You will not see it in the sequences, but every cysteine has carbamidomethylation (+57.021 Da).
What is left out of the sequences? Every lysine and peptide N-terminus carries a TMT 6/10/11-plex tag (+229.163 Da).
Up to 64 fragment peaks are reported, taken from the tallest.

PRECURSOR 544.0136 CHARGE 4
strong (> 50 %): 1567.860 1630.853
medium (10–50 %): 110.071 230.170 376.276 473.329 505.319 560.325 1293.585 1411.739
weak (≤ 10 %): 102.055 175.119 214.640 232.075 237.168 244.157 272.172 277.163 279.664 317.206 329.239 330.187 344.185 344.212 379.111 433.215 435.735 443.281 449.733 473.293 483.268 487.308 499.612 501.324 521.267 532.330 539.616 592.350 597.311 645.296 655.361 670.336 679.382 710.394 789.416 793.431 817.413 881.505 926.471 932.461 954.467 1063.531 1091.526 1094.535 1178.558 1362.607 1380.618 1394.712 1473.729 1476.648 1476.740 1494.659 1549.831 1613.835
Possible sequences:
1. VSGSPCHHSDSNSSEK (very strong)
PTMs: only the fixed ones
Elemental formula: C82[13C]8H143N25[15N]2O33S
Error: -0.8 ppm
Cleavages seen: 13 of 15
From protein: DDB1- and CUL4-associated factor 10 (DCAF10, Q5QP82)
Position in protein: 364-379
Protein's organism: Homo sapiens
Measured neutral mass: 2172.025 Da
Order taken from the database: S2-G3, P5-C6
Peaks accounted for: 376.276 y1, 505.319 y2, 592.350 y3, 679.382 y4, 793.431 y5, 329.239 b1, 473.293 b3, 560.325 b4, 817.413 b6, 954.467 b7, 1091.526 b8, 1178.558 b9, 1293.585 b10, 1380.618 b11, 1494.659 b12, 487.308 y2-18, 244.157 y2-18^2+, 1362.607 b11-18, 1476.648 b12-18, 532.330 a4, 789.416 a6, 926.471 a7, 1063.531 a8, 102.055 Imm-E, 110.071 Imm-H, 230.170 intact tag

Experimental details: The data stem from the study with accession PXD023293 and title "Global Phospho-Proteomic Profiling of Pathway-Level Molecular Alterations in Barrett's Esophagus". The sample derives from Homo sapiens. Conditions of this sample: material: esophageal biopsy; multiplexed: Barrett's esophagus, paired adjacent normal and non-Barrett's control biopsies. Digested with trypsin. For these measurements the instrument was Q Exactive HF-X. Where isotope peaks gave a fragment's charge, it was converted to its singly charged m/z.